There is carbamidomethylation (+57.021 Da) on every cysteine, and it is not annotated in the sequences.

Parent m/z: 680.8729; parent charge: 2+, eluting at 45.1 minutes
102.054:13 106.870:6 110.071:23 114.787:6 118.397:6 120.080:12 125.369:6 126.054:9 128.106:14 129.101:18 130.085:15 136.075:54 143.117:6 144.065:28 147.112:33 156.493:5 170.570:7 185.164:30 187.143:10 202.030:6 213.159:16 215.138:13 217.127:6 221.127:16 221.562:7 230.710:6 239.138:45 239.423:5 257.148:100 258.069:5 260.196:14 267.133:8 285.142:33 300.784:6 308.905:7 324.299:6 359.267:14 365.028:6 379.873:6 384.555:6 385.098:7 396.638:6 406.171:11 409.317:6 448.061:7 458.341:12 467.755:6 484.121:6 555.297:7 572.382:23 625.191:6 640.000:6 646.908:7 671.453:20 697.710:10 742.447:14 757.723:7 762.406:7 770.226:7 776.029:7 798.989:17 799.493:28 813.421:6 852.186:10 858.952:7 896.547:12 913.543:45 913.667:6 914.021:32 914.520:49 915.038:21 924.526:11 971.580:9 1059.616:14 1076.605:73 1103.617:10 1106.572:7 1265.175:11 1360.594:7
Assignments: 257.148 = a2; 1076.605 = y9; 136.075 = immonium Y; 913.543 = y8; 285.142 = b2; 147.112 = y1; 185.164 = int VL-28; 799.493 = y7; 144.065 = a1; 572.382 = y5; 671.453 = y6; 129.101 = y1-18; 213.159 = int VL; 130.085 = y1-17; 260.196 = y2; 359.267 = y3; 102.054 = immonium E; 458.341 = y4; 406.171 = int YNQ; 267.133 = b2-18
Candidates, best first:
- (ac)-EIYNQVNVVLK (prob. 0.99)
Theoretical neutral mass: 1359.7398 Da
Intensity explained: 49%
From protein: CYFIP-related Rac1 interactor B (CYRIB, Q9NUQ9)
Measured neutral mass: 1359.731 Da

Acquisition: The sample originates from Homo sapiens. Protease for the digest: trypsin. For these spectra the fragmentation method was HCD.